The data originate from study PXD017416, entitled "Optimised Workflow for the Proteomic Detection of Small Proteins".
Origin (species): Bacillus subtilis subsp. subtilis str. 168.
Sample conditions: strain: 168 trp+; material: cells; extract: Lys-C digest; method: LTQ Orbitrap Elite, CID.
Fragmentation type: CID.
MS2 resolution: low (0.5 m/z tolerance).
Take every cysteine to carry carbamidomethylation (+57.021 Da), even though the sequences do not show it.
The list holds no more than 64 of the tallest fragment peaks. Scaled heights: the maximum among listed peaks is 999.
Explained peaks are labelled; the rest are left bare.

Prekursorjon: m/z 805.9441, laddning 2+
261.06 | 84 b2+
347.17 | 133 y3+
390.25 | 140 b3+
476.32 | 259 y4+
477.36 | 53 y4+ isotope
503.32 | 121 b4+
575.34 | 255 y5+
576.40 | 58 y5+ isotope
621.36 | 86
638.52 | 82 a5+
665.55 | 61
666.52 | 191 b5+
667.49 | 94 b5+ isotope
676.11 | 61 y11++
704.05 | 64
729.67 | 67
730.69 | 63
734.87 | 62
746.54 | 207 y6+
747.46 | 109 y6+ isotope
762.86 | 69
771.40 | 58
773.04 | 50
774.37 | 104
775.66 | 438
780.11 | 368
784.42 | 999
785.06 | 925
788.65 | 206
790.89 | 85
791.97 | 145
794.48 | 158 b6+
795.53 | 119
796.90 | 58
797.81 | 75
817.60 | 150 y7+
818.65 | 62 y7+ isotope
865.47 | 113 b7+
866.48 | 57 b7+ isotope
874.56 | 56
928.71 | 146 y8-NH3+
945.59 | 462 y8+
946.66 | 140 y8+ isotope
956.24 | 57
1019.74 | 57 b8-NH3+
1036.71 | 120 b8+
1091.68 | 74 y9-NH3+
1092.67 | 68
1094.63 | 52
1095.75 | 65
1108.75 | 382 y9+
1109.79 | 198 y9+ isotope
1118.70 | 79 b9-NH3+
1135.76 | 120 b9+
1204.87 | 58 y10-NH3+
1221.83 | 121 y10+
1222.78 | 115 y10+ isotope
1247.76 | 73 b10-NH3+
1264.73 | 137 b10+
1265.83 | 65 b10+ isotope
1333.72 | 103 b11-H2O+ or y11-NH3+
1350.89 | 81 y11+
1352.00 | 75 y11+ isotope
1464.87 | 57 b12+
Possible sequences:
1) FLELYQAK(carb)VESLK 90%
Modifications: carbamylation on K8 | Chemical formula: C75H119N17O22 | Calculated monoisotopic mass: 1609.8716 Da | Mass error: +1.3 ppm | Explained intensity: 53% | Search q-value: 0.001 | Species: Bacillus subtilis | Measured neutral mass: 1609.874 Da | Residues the ladder does not order: F1-L2, S11-L12